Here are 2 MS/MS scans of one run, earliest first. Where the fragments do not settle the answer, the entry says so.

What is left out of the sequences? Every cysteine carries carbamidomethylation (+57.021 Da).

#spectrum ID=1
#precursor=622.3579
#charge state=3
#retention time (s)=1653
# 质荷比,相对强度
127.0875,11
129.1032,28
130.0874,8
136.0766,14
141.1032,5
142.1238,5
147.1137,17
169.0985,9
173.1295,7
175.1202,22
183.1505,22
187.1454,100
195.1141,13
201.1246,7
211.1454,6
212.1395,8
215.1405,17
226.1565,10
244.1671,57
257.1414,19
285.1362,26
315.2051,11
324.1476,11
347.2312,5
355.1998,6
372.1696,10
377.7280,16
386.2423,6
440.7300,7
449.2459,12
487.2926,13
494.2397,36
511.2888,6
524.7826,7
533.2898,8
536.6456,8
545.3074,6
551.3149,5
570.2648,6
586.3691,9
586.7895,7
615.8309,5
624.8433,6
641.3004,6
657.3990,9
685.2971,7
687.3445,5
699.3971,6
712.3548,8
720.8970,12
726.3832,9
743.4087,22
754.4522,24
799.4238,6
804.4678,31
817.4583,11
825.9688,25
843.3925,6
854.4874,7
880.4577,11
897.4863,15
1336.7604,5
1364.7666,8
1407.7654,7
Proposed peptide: none found

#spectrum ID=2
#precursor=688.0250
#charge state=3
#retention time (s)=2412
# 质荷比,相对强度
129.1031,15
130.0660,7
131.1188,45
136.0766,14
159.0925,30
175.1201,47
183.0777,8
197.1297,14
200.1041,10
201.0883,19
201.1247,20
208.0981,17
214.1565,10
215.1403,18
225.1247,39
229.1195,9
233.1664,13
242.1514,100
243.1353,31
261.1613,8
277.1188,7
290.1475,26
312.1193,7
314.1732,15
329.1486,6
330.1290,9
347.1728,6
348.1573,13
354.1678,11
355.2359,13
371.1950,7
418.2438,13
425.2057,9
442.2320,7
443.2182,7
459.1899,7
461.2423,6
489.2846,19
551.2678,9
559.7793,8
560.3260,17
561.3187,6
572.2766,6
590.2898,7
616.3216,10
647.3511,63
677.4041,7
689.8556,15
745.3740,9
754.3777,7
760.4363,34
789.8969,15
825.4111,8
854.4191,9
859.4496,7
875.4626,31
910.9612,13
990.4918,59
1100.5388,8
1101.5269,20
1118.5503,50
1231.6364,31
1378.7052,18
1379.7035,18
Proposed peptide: LQLEAQ[Deamidated]FLQDDISAAKDR (0.99)
Modified residues: deamidation on Q6; Intensity explained: 78%; Order taken from the database: L1-Q2, S13-A14
Interpreted peaks: 175.1201 y(1), 183.0777 internal EA-H2O, 201.0883 internal EA, 201.1247 internal IS, 214.1565 a(2), 215.1403 internal LE-CO, 225.1247 b(2)-NH3, 229.1195 internal DI, 233.1664 internal FL-CO, 242.1514 b(2), 243.1353 internal LE, 261.1613 internal FL, 277.1188 internal Q[Deamidated]F, 290.1475 y(2), 312.1193 internal EAQ[Deamidated]-H2O, 314.1732 internal LEA, 330.1290 internal EAQ[Deamidated], 348.1573 internal AQ[Deamidated]F, 355.2359 b(3), 371.1950 internal QLE, 418.2438 y(3), 442.2320 internal QLEA, 443.2182 internal LEAQ[Deamidated], 461.2423 internal AQ[Deamidated]FL, 489.2846 y(4), 551.2678 y(10)-NH3 2+, 559.7793 y(10) 2+, 616.3216 y(11) 2+, 647.3511 y(6), 689.8556 y(12) 2+, 745.3740 y(13)-H2O 2+, 754.3777 y(13) 2+, 760.4363 y(7), 789.8969 y(14) 2+, 854.4191 y(15) 2+, 875.4626 y(8), 910.9612 y(16) 2+, 990.4918 y(9), 1100.5388 y(10)-H2O, 1101.5269 y(10)-NH3, 1118.5503 y(10), 1231.6364 y(11), 1378.7052 y(12), 1379.7035 y(12) isotope

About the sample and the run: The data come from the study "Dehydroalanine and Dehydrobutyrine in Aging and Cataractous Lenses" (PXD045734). The sample was sourced from Homo sapiens. Sample conditions: material: lens fiber cells; extract: urea-insoluble fraction. The proteins were cleaved with trypsin. Mass spectrometer: Q Exactive. Fragmentation method: HCD.